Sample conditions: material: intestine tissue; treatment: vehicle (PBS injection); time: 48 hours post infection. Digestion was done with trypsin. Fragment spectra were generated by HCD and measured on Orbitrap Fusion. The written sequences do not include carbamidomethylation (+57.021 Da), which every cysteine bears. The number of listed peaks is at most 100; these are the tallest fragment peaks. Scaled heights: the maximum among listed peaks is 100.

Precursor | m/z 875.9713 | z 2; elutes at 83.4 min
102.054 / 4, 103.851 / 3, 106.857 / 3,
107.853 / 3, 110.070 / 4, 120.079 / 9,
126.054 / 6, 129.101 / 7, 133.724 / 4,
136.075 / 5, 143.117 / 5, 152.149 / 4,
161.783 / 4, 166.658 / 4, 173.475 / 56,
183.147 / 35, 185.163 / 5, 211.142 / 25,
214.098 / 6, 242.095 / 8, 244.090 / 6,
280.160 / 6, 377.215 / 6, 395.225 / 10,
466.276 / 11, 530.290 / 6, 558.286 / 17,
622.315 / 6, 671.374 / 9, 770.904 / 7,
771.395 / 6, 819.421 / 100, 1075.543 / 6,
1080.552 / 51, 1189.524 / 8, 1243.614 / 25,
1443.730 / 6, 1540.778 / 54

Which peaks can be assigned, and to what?
466.28 y4+
1080.55 y9+
1243.61 y10+
622.32 y10++
1443.73 y12+
1540.78 y13+
770.90 y13++
819.42 y14++
211.14 b2+
395.23 b4+
671.37 b6+
377.22 b4-H2O+
183.15 a2+
558.29 PPSIY internal
120.08 imm F
136.08 imm Y

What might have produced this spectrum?
IPPSIYPICPFPPPR
Est. probability: 0.99
Competing matches: none found

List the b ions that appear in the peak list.
b2, b4 and b6.

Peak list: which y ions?
y4, y9, y10, y12, y13 and y14.